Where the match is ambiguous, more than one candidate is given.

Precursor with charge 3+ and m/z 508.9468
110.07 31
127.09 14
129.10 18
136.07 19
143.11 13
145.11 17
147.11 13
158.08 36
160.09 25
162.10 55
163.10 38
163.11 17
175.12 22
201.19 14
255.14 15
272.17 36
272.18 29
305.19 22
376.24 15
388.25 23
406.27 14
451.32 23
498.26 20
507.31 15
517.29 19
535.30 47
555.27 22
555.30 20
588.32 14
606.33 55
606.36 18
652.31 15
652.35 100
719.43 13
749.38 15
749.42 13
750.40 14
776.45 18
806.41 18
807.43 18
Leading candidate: (+304.21)-TEALGPPGPEPR, almost certain
Calculated monoisotopic mass: 1523.8251 Da; Intensity explained: 44%; Bond coverage: 9 of 11; From protein: Tenascin XB (TNXB, A0ABI7YZP1); Precursor neutral mass: 1523.819 Da
Annotation:
m/z 175.12: y1
m/z 272.17: y2
m/z 498.26: y4
m/z 652.35: y6
m/z 749.38: y7
m/z 806.41: y8
m/z 406.27: b1
m/z 535.30: b2
m/z 606.33: b3
m/z 719.43: b4
m/z 776.45: b5
m/z 255.14: y2-NH3
m/z 517.29: b2-H2O
m/z 588.32: b3-H2O
m/z 507.31: a2

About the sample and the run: The analysed material came from Felis catus. Recorded for this sample: time: 7 days post-infection. The protease used was trypsin. Instrument used: TripleTOF 5600.